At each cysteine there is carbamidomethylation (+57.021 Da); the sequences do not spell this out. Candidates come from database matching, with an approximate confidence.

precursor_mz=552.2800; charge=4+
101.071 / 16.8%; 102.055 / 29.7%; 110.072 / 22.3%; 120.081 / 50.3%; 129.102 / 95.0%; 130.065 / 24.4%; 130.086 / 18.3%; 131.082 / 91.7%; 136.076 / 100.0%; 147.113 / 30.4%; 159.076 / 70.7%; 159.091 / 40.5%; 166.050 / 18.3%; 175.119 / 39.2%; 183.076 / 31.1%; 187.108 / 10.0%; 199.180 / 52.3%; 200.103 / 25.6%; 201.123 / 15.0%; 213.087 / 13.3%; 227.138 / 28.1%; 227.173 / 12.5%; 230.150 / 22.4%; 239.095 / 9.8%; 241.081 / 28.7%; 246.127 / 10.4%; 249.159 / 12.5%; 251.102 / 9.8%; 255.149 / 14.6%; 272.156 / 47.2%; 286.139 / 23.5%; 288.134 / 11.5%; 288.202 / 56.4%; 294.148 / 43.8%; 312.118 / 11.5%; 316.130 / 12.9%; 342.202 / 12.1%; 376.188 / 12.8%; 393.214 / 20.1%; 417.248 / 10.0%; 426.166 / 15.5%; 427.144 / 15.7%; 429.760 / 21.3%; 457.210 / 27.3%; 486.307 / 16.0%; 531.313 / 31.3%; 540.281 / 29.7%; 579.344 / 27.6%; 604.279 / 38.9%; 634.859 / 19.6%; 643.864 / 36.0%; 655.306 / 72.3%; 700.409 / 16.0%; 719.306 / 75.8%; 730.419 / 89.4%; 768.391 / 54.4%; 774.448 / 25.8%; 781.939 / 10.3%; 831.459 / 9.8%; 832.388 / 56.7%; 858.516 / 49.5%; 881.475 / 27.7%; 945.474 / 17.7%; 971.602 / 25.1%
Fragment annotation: y1 175.119 | y2 288.202 | y3 417.248 | y6 730.419 | y7 858.516 | y7(2+) 429.760 | y8 971.602 | y8(2+) 486.307 | y9(2+) 579.344 | y10(2+) 643.864 | y11(2+) 700.409 | y12(2+) 781.939 | b2 200.103 | y10-H2O(2+) 634.859 | b2-NH3 183.076 | b3-NH3 312.118 | imm Q 101.071 | imm E 102.055 | imm Y 136.076 | imm W 159.091
Candidate: AQEEADYIEWLKGQKEIR, high, 90%
Molecular formula: C98H152N26O32 | Calculated mass: 2205.1066 Da | Error: -7.1 ppm | Explained intensity: 33% | Protein: Protein KRI1 homolog (KRI1, Q8N9T8) | Residues: 196-213 | Protein's organism: Homo sapiens | Measured neutral mass: 2205.091 Da | Order not shown by the fragments: A1-Q2, E3-D6, G13-K15

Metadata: Species sampled: Homo sapiens. Enzyme used for proteolysis: trypsin. Acquired with HCD fragmentation.